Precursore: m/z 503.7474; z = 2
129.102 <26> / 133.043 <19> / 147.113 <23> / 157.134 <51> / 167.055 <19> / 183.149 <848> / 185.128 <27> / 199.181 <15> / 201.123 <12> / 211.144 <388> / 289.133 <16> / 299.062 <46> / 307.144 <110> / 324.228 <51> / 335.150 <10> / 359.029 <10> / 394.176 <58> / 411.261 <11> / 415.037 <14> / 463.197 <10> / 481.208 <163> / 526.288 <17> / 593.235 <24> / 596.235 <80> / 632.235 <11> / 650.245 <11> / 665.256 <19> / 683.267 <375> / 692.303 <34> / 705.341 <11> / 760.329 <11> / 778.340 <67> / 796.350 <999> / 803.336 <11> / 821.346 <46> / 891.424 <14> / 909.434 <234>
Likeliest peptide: PILSDSSC(cam)K
Chance of being right: 0.99
Could also be: n/a
Mods: carbamidomethylation on C8; Molecular formula: C41H71N11O16S; Share of listed intensity explained: 91%; Bond coverage: 8 of 8; Protein: Serine protease 1 (PRSS1, P00760)
Annotation:
- y7, 796.350
- a2, 183.149
- b2, 211.144
- y6, 683.267
- y8, 909.434
- y4, 481.208
- y2, 307.144
- y5, 596.235
- y7-18, 778.340
- y3, 394.176
- b3, 324.228
- y1-18, 129.102
- y1, 147.113
- y6-18, 665.256
- immonium C(cam), 133.043
- b5, 526.288
- y2-18, 289.133
- y8-18, 891.424
- int(LS), 201.123
- b4, 411.261
- y4-18, 463.197

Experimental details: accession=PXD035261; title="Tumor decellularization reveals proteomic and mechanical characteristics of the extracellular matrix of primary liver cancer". The sample is from Homo sapiens. The protease used was trypsin. The spectra come from Orbitrap Fusion Lumos, and fragmentation was by HCD.